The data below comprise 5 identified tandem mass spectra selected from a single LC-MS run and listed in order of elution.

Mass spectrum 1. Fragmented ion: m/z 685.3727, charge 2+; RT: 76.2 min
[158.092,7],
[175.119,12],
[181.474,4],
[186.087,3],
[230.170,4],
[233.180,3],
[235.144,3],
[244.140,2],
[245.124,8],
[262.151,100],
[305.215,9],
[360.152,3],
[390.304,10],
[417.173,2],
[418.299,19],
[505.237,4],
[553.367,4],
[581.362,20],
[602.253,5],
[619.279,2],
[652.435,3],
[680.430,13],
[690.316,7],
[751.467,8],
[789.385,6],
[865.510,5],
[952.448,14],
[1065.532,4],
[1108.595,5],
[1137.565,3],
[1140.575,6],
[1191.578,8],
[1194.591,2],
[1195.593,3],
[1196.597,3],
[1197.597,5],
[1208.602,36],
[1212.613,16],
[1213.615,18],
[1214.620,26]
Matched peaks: y1 +R = 175.119; y2 +S = 262.151; y5 +AGD = 505.237; y6 +N = 619.279; y7 +A = 690.316; y8 +V = 789.385; y9 +Y = 952.448; b1 +[TMTpro]-L = 418.299; b2 +Y = 581.362; b3 +V = 680.430; b4 +A = 751.467; b5 +N = 865.510; b8 +AGD = 1108.595; y1-17 = 158.092; y2-18 = 244.140; y2-17 = 245.124; y3-17 = 360.152; y4-17 = 417.173; y6-17 = 602.253; a1 = 390.304; a2 = 553.367; a3 = 652.435; internal AN = 186.087; whole tag = 305.215
Potential peptides:
* [TMTpro]-LYVANAGDSR - very high, 99%
Modified residues: a TMTpro tag on the N-terminus
Cleavages seen: 7 of 9
Residues the ladder does not order: A6-D8

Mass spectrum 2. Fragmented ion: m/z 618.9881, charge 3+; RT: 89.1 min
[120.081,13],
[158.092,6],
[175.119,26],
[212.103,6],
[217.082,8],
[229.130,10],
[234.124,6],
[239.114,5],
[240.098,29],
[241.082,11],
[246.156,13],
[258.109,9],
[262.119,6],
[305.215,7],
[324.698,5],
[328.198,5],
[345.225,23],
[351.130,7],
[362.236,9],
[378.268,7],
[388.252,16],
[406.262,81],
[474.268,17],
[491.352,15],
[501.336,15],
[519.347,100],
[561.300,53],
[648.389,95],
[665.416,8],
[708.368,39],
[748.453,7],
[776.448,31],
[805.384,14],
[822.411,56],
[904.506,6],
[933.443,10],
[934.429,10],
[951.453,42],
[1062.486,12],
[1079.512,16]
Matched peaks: y1 +R = 175.119; y2 +A = 246.156; y3 +V = 345.225; y4 +E = 474.268; y5 +S = 561.300; y6 +F = 708.368; y7 +N = 822.411; y8 +E = 951.453; y9 +Q = 1079.512; b1 +[TMTpro]-T = 406.262; b2 +L = 519.347; b3 +E = 648.389; b4 +Q = 776.448; b5 +Q = 904.506; y1-17 = 158.092; y2-17 = 229.130; y3-17 = 328.198; y7-17 = 805.384; y8-18 = 933.443; y8-17 = 934.429; y9-17 = 1062.486; b2-18 = 501.336; a1 = 378.268; a2 = 491.352; a4 = 748.453; internal SE = 217.082; internal NF-28 = 234.124; internal EQ-18 = 240.098; internal EQ = 258.109; internal NF = 262.119; imm F = 120.081; whole tag = 305.215
Potential peptides:
* [TMTpro]-TLEQQENFSEVAR - very high, 99%
Modified residues: a TMTpro tag on the N-terminus
Cleavages seen: 12 of 12
Residues the ladder does not order: none

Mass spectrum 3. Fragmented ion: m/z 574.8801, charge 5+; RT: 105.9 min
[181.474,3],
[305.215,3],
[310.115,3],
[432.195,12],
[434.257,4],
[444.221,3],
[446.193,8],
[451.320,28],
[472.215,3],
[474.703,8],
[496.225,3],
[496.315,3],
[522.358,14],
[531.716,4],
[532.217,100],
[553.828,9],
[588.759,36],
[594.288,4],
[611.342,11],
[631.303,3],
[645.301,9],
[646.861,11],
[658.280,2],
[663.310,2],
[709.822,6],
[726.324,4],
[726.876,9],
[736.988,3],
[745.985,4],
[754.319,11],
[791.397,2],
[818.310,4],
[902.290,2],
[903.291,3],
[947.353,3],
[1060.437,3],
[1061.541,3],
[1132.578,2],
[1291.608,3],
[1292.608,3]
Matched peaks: y1 +K[TMTpro] = 451.320; y2 +A = 522.358; y6^2+ = 496.315; y7^2+ +D = 553.828; y8^2+ +D = 611.342; y9^2+ +A = 646.861; y10^2+ +C[Carbamidomethyl] = 726.876; y11^2+ +E = 791.397; b1 +[TMTpro]-E = 434.257; b2 +C[Carbamidomethyl] = 594.288; b3 +C[Carbamidomethyl] = 754.319; b4^2+ +H = 446.193; b5^2+ +G = 474.703; b6^2+ +D = 532.217; b7^2+ +L = 588.759; b8^2+ +L = 645.301; b9^2+ +E = 709.822; b16^3+ = 745.985; a3 = 726.324; internal HGD = 310.115; internal DRAE = 472.215; whole tag = 305.215
Potential peptides:
* [TMTpro]-EC[Carbamidomethyl]C[Carbamidomethyl]HGDLLEC[Carbamidomethyl]ADDRAELAK[TMTpro] - very high, 99%
Modified residues: a TMTpro tag on the N-terminus, carbamidomethylation on C2, carbamidomethylation on C3, carbamidomethylation on C10 and a TMTpro tag on K19
Cleavages seen: 16 of 18
Residues the ladder does not order: R14-E16

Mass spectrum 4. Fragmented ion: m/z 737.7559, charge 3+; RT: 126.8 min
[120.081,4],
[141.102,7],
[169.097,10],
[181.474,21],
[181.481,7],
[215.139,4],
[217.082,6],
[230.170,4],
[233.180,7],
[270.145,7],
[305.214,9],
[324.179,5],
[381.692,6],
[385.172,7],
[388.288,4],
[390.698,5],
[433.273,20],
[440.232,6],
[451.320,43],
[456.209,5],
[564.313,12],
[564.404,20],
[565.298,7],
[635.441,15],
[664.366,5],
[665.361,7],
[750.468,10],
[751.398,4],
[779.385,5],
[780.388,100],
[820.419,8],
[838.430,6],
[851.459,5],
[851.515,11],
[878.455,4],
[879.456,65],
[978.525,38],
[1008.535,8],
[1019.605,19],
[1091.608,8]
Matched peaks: y1 +K[TMTpro] = 451.320; y2 +L = 564.404; y3 +A = 635.441; y4 +D = 750.468; y5 +T = 851.515; y7 +PA = 1019.605; b1 +[TMTpro]-Q = 433.273; b2 +M = 564.313; b3 +T = 665.361; b4 +D = 780.388; b5 +V = 879.456; b6 +V = 978.525; b7 +L = 1091.608; a5 = 851.459; internal PA-28 = 141.102; internal PA = 169.097; internal LT = 215.139; internal TD = 217.082; internal TPA = 270.145; internal PATD = 385.172; internal PATDA = 456.209; whole tag = 305.214
Potential peptides:
* [TMTpro]-QMTDVVLTPATDALK[TMTpro] - very high, 99%
Modified residues: a TMTpro tag on the N-terminus and a TMTpro tag on K15
Cleavages seen: 13 of 14
Residues the ladder does not order: P9-A10

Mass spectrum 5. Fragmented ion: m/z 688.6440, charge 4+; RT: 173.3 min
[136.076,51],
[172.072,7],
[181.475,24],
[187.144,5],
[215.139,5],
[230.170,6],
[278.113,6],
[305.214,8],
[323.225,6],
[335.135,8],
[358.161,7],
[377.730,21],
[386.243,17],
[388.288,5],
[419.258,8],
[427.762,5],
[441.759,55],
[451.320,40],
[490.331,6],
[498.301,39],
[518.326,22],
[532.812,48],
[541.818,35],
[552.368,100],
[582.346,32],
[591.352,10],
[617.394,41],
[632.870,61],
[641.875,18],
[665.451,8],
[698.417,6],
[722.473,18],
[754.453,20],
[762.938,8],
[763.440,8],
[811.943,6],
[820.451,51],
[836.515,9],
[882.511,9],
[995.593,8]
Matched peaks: y1 +K[TMTpro] = 451.320; y2 +T = 552.368; y3 +I = 665.451; y4 +G = 722.473; y5 +N = 836.515; b1 +[TMTpro]-N = 419.258; b2 +V = 518.326; b3 +V = 617.394; b4 +H = 754.453; b4^2+ = 377.730; b5 +Q = 882.511; b5^2+ = 441.759; b6 +L = 995.593; b6^2+ = 498.301; b7^2+ +S = 541.818; b8^2+ +V = 591.352; b9^2+ +T = 641.875; b10^2+ +L = 698.417; b11^2+ +E = 762.938; b12^2+ +D = 820.451; b7-18^2+ = 532.812; b8-18^2+ = 582.346; b9-18^2+ = 632.870; b12-17^2+ = 811.943; a2 = 490.331; internal NG = 172.072; internal TL-28 = 187.144; internal TL = 215.139; internal YN = 278.113; internal YNG = 335.135; internal LED = 358.161; imm Y = 136.076; whole tag = 305.214; b11^2+ isotope = 763.440
Potential peptides:
* [TMTpro]-NVVHQLSVTLEDLYNGITK[TMTpro] - very high, 99%
Modified residues: a TMTpro tag on the N-terminus and a TMTpro tag on K19
Cleavages seen: 17 of 18
Residues the ladder does not order: L13-Y14

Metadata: Species listed for the study: Homo sapiens and Mus musculus. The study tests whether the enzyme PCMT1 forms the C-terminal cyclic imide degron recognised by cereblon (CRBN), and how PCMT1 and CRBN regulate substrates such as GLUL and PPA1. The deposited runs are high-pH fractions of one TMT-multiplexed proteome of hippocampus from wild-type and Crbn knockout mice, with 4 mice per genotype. Experimental condition: run type: fraction series; material: hippocampus; tmt channels: wild type and Crbn knockout mice (4 each); fraction: 10. The digest was prepared with trypsin. The mass spectrometer used was Orbitrap Eclipse, with HCD as the fragmentation method.